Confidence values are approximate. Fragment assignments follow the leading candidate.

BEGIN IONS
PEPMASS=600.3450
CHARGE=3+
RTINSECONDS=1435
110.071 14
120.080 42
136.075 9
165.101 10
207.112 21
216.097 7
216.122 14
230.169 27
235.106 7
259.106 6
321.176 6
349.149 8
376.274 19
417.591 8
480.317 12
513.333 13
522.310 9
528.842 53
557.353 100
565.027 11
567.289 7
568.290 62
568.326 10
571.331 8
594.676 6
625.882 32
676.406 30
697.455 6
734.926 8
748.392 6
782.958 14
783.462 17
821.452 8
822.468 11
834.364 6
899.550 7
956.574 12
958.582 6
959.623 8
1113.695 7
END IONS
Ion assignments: 376.27 y1 +K[TMT6plex], 959.62 y4 +PEK[TMT6plex], 480.32 y4++, 528.84 y5++ +P, 1113.70 y6 +G, 557.35 y6++, 625.88 y7++ +H, 676.41 y8++ +T, 782.96 y11++ +GGV, 522.31 y11+++, 571.33 y12+++ +F, 235.11 b2 +SF, 349.15 b4 +GG, 207.11 a2, 110.07 imm. H, 120.08 imm. F, 230.17 intact tag, 783.46 y11++ 13C
Putative IDs:
1) SFGGVTHGPPEK[TMT6plex]K[TMT6plex] | almost certain, 99%
Modified residues: a TMT 6/10/11-plex tag on K12 and a TMT 6/10/11-plex tag on K13; Chemical formula: C76[13C]8H133N19[15N]2O22; Calculated mass: 1798.0143 Da; Intensity explained: 64%; Bond coverage: 9 of 12; Taxon: Felis catus; Measured neutral mass: 1798.013 Da; Stretches of unproven order: P10-K12

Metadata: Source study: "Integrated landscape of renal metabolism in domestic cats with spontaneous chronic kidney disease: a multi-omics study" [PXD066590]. The sample comes from Felis catus. Recorded for this sample: material: kidney cortex. Protease: trypsin. Instrument = Orbitrap Fusion Lumos.